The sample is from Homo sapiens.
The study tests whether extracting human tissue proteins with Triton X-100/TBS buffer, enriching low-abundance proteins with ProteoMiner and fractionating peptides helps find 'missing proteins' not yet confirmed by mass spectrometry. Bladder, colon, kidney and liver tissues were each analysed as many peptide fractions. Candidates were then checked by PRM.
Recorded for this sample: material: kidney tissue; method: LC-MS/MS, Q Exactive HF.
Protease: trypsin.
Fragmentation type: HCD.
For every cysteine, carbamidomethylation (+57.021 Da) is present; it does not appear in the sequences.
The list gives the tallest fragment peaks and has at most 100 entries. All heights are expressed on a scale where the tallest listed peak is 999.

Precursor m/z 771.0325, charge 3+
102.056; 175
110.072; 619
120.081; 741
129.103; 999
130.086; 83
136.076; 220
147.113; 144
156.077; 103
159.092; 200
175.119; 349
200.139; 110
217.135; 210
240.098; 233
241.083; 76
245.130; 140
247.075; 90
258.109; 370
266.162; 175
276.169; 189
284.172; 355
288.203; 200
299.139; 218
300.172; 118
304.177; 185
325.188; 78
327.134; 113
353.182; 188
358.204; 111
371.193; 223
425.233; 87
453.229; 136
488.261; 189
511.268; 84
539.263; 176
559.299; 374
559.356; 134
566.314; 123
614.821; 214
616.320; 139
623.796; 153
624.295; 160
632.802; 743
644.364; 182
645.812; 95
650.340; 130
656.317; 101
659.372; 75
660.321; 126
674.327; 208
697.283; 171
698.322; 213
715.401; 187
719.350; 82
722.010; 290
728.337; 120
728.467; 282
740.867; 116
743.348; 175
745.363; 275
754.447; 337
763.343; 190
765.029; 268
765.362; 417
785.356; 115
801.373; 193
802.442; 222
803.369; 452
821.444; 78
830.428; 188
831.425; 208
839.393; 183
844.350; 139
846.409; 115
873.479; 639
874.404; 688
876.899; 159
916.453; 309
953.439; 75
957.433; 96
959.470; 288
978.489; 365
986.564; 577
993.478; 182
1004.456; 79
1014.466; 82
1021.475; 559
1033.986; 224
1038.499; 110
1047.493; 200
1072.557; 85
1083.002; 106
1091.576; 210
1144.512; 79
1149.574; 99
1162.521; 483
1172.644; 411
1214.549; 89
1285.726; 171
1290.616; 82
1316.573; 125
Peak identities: 102.056: E immonium, 110.072: H immonium, 120.081: F immonium, 129.103: y1-H2O, 130.086: y1-NH3, 147.113: y1, 217.135: int FP-CO, 240.098: int QE-H2O, 245.130: int FP, 247.075: int DM, 258.109: int QE, 266.162: y2-H2O, 276.169: int FK, 284.172: y2, 304.177: b2, 488.261: b4, 559.299: y5, 616.320: b5, 623.796: b10-H2O^2, 624.295: b10-NH3^2, 632.802: b10^2, 645.812: y11^2, 656.317: y6-H2O, 674.327: y6, 698.322: b11^2, 719.350: y12^2, 728.337: b6-NH3, 745.363: b6, 765.029: parent-H2O^3, 765.362: parent-NH3^3, 785.356: y7-H2O, 803.369: y7, 846.409: a7, 874.404: b7, 876.899: b14^2, 916.453: y8, 993.478: a8, 1004.456: y17^2, 1014.466: b17^2, 1021.475: b8, 1047.493: y9, 1083.002: b18^2, 1144.512: y10-H2O, 1149.574: b9, 1162.521: y10, 1290.616: y11
Peptide: RFPSQEEFKDMIEDAGFHK (prob. 99%)
Mods: none | Formula: C103H151N27O32S | Mass error: +0.8 ppm | Explained intensity: 54% | Backbone bonds with an ion: 14 of 18